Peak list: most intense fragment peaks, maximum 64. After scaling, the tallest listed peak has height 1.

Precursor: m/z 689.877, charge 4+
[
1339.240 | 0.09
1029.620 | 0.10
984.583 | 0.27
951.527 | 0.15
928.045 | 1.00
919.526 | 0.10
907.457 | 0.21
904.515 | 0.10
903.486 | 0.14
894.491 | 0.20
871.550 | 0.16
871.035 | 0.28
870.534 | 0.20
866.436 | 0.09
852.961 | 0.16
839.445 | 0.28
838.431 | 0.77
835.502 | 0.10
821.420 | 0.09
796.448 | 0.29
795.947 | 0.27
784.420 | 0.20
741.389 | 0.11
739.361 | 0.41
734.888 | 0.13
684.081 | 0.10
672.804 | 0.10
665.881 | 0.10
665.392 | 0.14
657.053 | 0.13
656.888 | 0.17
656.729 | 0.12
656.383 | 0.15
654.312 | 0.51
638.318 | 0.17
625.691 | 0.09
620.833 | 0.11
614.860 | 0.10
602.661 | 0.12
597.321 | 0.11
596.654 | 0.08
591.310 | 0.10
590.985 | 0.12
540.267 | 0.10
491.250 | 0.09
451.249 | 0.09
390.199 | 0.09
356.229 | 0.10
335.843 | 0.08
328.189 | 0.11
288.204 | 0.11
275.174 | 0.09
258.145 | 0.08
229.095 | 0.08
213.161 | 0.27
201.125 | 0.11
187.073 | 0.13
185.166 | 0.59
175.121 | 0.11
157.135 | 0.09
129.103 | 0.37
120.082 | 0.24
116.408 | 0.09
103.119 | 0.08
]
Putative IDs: {"KNIPVGVAHIQATFNNTIVTFTDQK": "almost certain"}
Intensity explained: 39%
Backbone bonds with an ion: 13 of 24
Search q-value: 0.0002
Stretches of unproven order: K1-I3, P4-I10, Q11-A12, F14-N15, Q24-K25
Peak assignments:
[
1339.240 | 0.09 (unassigned)
1029.620 | 0.10 (b10)
984.583 | 0.27 (unassigned)
951.527 | 0.15 (y8)
928.045 | 1.00 (unassigned)
919.526 | 0.10 (unassigned)
907.457 | 0.21 (unassigned)
904.515 | 0.10 (unassigned)
903.486 | 0.14 (b17++)
894.491 | 0.20 (b17-H2O++)
871.550 | 0.16 (unassigned)
871.035 | 0.28 (unassigned)
870.534 | 0.20 (unassigned)
866.436 | 0.09 (unassigned)
852.961 | 0.16 (b16++)
839.445 | 0.28 (unassigned)
838.431 | 0.77 (y7)
835.502 | 0.10 (unassigned)
821.420 | 0.09 (y7-NH3)
796.448 | 0.29 (b15++ isotope)
795.947 | 0.27 (b15++)
784.420 | 0.20 (unassigned)
741.389 | 0.11 (unassigned)
739.361 | 0.41 (y6)
734.888 | 0.13 (unassigned)
684.081 | 0.10 (unassigned)
672.804 | 0.10 (unassigned)
665.881 | 0.10 (unassigned)
665.392 | 0.14 (b13++)
657.053 | 0.13 (unassigned)
656.888 | 0.17 (b13-H2O++ isotope)
656.729 | 0.12 (unassigned)
656.383 | 0.15 (b13-H2O++)
654.312 | 0.51 (unassigned)
638.318 | 0.17 (y5)
625.691 | 0.09 (unassigned)
620.833 | 0.11 (unassigned)
614.860 | 0.10 (b12++)
602.661 | 0.12 (b17+++)
597.321 | 0.11 (unassigned)
596.654 | 0.08 (unassigned)
591.310 | 0.10 (unassigned)
590.985 | 0.12 (unassigned)
540.267 | 0.10 (unassigned)
491.250 | 0.09 (y4)
451.249 | 0.09 (unassigned)
390.199 | 0.09 (y3)
356.229 | 0.10 (b3)
335.843 | 0.08 (unassigned)
328.189 | 0.11 (unassigned)
288.204 | 0.11 (unassigned)
275.174 | 0.09 (y2)
258.145 | 0.08 (y2-NH3)
229.095 | 0.08 (unassigned)
213.161 | 0.27 (unassigned)
201.125 | 0.11 (unassigned)
187.073 | 0.13 (unassigned)
185.166 | 0.59 (unassigned)
175.121 | 0.11 (unassigned)
157.135 | 0.09 (unassigned)
129.103 | 0.37 (y1-H2O)
120.082 | 0.24 (immonium F)
116.408 | 0.09 (unassigned)
103.119 | 0.08 (unassigned)
]

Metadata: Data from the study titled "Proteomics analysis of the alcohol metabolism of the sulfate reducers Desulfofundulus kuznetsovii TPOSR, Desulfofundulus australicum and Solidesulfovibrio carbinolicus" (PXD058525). Digestion protease: trypsin. Tandem mass spectra were obtained on Orbitrap Exploris 480 by means of HCD fragmentation.